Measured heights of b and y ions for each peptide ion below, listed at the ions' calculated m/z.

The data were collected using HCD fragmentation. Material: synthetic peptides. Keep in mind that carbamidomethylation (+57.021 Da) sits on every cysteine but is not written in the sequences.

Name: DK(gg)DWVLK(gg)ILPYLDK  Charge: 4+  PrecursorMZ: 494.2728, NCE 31
147.11/0.07 <y1>
262.14/0.15 <y2>
318.17/0.38 <y5++>
330.14/0.03 <b4++>
358.17/0.06 <b2>
374.72/0.03 <y6++>
375.22/0.23 <y3>
379.68/0.02 <b5++>
473.20/0.09 <b3>
538.29/0.20 <y4>
552.33/0.06 <y8++>
557.29/0.15 <b7++>
608.87/0.17 <y9++>
613.83/0.05 <b8++>
635.34/1.00 <y5>
658.40/0.01 <y10++>
659.28/0.15 <b4>
748.42/0.12 <y6>
758.35/0.15 <b5>
861.51/0.11 <y7>
871.43/0.14 <b6>
1113.57/0.07 <b7>

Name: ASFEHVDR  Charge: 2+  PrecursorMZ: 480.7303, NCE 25
159.08/0.15 <b2>
175.12/0.21 <y1>
263.64/0.21 <y4++>
290.15/0.14 <y2>
306.14/0.05 <b3>
328.16/0.13 <y5++>
389.21/0.25 <y3>
401.70/1.00 <y6++>
435.19/0.07 <b4>
445.21/0.89 <y7++>
526.27/0.63 <y4>
572.25/0.09 <b5>
655.32/0.39 <y5>
671.31/0.05 <b6>
786.34/0.10 <b7>
802.38/0.25 <y6>
889.42/0.04 <y7>

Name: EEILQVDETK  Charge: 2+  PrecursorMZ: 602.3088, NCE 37
147.11/0.18 <y1>
248.16/0.54 <y2>
259.09/1.00 <b2>
372.18/0.15 <b3>
377.20/0.22 <y3>
492.23/0.58 <y4>
591.30/0.68 <y5>
719.36/0.46 <y6>
832.44/0.66 <y7>
945.53/0.19 <y8>

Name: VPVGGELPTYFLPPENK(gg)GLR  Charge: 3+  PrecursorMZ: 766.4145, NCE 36
175.12/0.04 <y1>
197.13/0.05 <b2>
296.20/0.01 <b3>
345.22/0.03 <y3>
353.22/0.01 <b4>
464.25/0.24 <y7++>
512.78/0.59 <y8++>
539.28/0.09 <b6>
587.36/0.02 <y4>
652.37/0.22 <b7>
701.41/0.11 <y5>
830.45/0.08 <y6>
850.47/0.18 <b9>
927.50/0.46 <y7>
1013.53/0.14 <b10>
1024.55/1.00 <y8>
1137.64/0.06 <y9>
1160.60/0.03 <b11>
1284.71/0.03 <y10>

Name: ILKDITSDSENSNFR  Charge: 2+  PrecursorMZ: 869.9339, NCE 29
175.12/0.05 <y1>
227.18/0.10 <b2>
322.19/0.04 <y2>
355.27/0.05 <b3>
436.23/0.02 <y3>
470.30/0.40 <b4>
523.26/0.05 <y4>
583.38/0.18 <b5>
637.31/0.08 <y5>
684.43/0.07 <b6>
756.85/1.00 <y13++>
766.35/0.04 <y6>
771.46/0.02 <b7>
813.39/0.23 <y14++>
853.38/0.27 <y7>
886.49/0.05 <b8>
968.41/0.18 <y8>
1055.44/0.39 <y9>
1102.56/0.01 <b10>
1156.49/0.76 <y10>
1269.57/0.30 <y11>
1384.60/0.52 <y12>
1512.69/0.12 <y13>

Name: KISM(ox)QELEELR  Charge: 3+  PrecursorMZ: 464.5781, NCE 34
175.12/0.38 <y1>
238.63/0.02 <b4++>
242.19/0.10 <b2>
288.20/0.49 <y2>
302.66/0.03 <b5++>
329.22/0.09 <b3>
330.19/0.02 <y5++>
367.18/0.07 <b6++>
417.25/0.44 <y3>
476.25/0.12 <b4>
546.29/1.00 <y4>
604.31/0.16 <b5>
659.37/0.58 <y5>
733.35/0.21 <b6>
788.41/0.08 <y6>
846.44/0.01 <b7>
916.47/0.02 <y7>

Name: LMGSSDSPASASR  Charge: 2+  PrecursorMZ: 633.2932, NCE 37
175.12/0.10 <y1>
245.13/0.18 <b2>
262.15/0.04 <y2>
294.66/0.04 <y6++>
302.15/0.07 <b3>
333.19/0.06 <y3>
420.22/0.09 <y4>
491.26/0.07 <y5>
588.31/0.56 <y6>
675.34/0.70 <y7>
790.37/0.20 <y8>
877.40/0.26 <y9>
964.43/0.16 <y10>
1004.44/0.05 <b11>
1021.45/1.00 <y11>
1152.49/0.10 <y12>

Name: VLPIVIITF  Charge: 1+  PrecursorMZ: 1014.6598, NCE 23
267.13/0.02 <y2>
310.21/0.15 <b3>
423.30/0.22 <b4>
522.36/0.45 <b5>
592.37/0.04 <y5>
635.45/1.00 <b6>
748.53/0.72 <b7>
802.51/0.24 <y7>
849.58/0.25 <b8>

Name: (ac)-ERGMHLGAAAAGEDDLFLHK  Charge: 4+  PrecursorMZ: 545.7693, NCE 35
147.11/0.08 <y1>
272.67/0.02 <y4++>
284.17/0.31 <y2>
327.14/0.20 <b5++>
328.16/0.02 <b2>
329.21/0.04 <y5++>
383.69/0.11 <b6++>
385.18/0.02 <b3>
386.72/0.03 <y6++>
397.26/0.19 <y3>
412.20/0.43 <b7++>
444.23/0.03 <y7++>
447.72/0.67 <b8++>
483.23/1.00 <b9++>
516.22/0.19 <b4>
518.75/0.73 <b10++>
537.27/0.04 <y9++>
544.32/0.30 <y4>
554.27/0.24 <b11++>
572.79/0.03 <y10++>
582.78/0.20 <b12++>
608.30/0.03 <y11++>
647.30/0.07 <b13++>
653.28/0.33 <b5>
657.41/0.11 <y5>
704.82/0.07 <b14++>
762.33/0.18 <b15++>
764.39/0.03 <y15++>
766.37/0.06 <b6>
772.44/0.12 <y6>
818.87/0.03 <b16++>
823.39/0.02 <b7>
887.46/0.14 <y7>
894.43/0.04 <b8>
965.46/0.04 <b9>
1016.50/0.04 <y8>
1036.50/0.03 <b10>
1073.53/0.09 <y9>
1107.54/0.02 <b11>
1144.56/0.03 <y10>

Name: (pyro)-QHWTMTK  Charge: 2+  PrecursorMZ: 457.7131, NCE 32
147.11/0.50 <y1>
248.16/0.33 <y2>
249.10/1.00 <b2>
334.14/0.03 <b5++>
379.20/0.19 <y3>
402.20/0.05 <y6++>
435.18/0.23 <b3>
480.25/0.31 <y4>
536.23/0.29 <b4>
666.33/0.33 <y5>